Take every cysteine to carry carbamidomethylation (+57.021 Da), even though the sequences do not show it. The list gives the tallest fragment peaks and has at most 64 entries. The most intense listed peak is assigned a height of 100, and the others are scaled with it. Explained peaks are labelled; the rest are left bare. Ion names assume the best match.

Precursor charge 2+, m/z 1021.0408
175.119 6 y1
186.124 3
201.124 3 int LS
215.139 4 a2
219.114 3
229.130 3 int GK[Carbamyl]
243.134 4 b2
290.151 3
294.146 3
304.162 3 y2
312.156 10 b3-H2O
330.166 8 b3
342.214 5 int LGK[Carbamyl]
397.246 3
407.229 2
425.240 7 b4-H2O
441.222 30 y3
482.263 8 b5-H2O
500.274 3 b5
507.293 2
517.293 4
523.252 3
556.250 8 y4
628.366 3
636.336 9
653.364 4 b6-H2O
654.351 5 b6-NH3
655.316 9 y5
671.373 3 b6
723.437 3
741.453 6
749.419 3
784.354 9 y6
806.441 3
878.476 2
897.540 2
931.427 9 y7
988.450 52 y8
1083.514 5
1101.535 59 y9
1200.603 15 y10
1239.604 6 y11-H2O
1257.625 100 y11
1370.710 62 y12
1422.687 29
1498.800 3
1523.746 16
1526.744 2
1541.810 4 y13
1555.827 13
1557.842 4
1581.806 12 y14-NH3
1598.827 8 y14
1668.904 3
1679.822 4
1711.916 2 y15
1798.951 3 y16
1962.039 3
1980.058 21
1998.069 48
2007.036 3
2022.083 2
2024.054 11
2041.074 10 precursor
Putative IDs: {"ELSLGK[Carbamyl]LGVLGFEVDHER": "high, 90%"}
Mods: carbamylation on K6
Elemental formula: C90H145N25O29
Calculated monoisotopic mass: 2040.0640 Da
Precursor mass error: +1.5 ppm
Matched intensity: 68%
Observed mass: 2040.067 Da
Stretches of unproven order: E1-L2

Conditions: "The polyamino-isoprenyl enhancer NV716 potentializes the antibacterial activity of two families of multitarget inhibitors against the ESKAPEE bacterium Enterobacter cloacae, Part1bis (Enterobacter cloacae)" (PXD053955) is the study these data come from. Sample species: Enterobacter cloacae. The proteins underwent trypsin digestion. Which instrument? Q Exactive Plus. These are deconvoluted peaks, so an ion of higher charge, the precursor included, can appear at its 1+ m/z.